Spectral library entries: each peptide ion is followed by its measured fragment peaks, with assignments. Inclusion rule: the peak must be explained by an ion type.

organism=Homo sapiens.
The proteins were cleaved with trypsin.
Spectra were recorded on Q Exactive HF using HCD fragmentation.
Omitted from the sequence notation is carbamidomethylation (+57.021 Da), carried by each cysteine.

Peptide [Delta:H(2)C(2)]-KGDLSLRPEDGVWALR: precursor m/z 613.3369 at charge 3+
> 127.123/14 "a1"
> 155.117/37 "b1"
> 158.092/29 "y1-NH3"
> 159.091/76 "Imm-W"
> 173.128/20 "int LS-CO"
> 175.118/90 "y1"
> 195.113/14 "b2-NH3"
> 201.123/27 "int LS"
> 310.139/18 "b3-NH3"
> 327.165/15 "b3"
> 359.240/16 "y3"
> 390.224/14 "b7-NH3²⁺"
> 423.224/13 "b4-NH3"
> 607.658/100 "precursor-NH3³⁺"
> 647.340/20 "b12²⁺"
> 656.359/16 "y11²⁺"
> 699.873/38 "y12²⁺"
> 701.406/50 "y6"
> 756.417/71 "y13²⁺"
> 767.390/22 "b14-NH3²⁺"
> 813.932/34 "y14²⁺"
> 816.437/21 "y7"
> 842.442/77 "y15²⁺"
> 945.474/16 "y8"
> 1042.527/49 "y9"
Chance of being right: 0.85

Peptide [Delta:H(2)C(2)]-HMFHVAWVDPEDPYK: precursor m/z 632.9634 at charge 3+
> 120.080/45 "Imm-F"
> 129.102/48 "y1-H2O"
> 130.086/16 "y1-NH3"
> 136.075/31 "Imm-Y"
> 136.086/28 "a1"
> 147.112/45 "y1"
> 159.091/91 "Imm-W"
> 164.082/21 "b1"
> 213.087/15 "int DP"
> 227.102/9 "int PE"
> 230.128/12 "int AW-CO"
> 233.128/31 "int PY-CO"
> 258.123/13 "int AW"
> 261.123/14 "int PY"
> 267.127/19 "a2"
> 285.134/13 "int FH"
> 290.128/59 "b4²⁺"
> 292.166/9 "y2-H2O"
> 295.122/34 "b2"
> 310.176/35 "y2"
> 324.118/7 "int DPE-H2O"
> 339.662/12 "b5²⁺"
> 342.129/41 "int DPE"
> 375.180/28 "b6²⁺"
> 407.228/78 "y3"
> 414.195/15 "a3"
> 442.189/43 "b3"
> 457.156/14 "int DPED"
> 522.254/23 "y4"
> 551.253/40 "a4"
> 579.248/100 "b4"
> 650.320/14 "a5"
> 678.316/22 "b5"
> 748.350/51 "y6"
> 749.353/58 "b6"
> 863.374/15 "y7"
Chance of being right: 0.90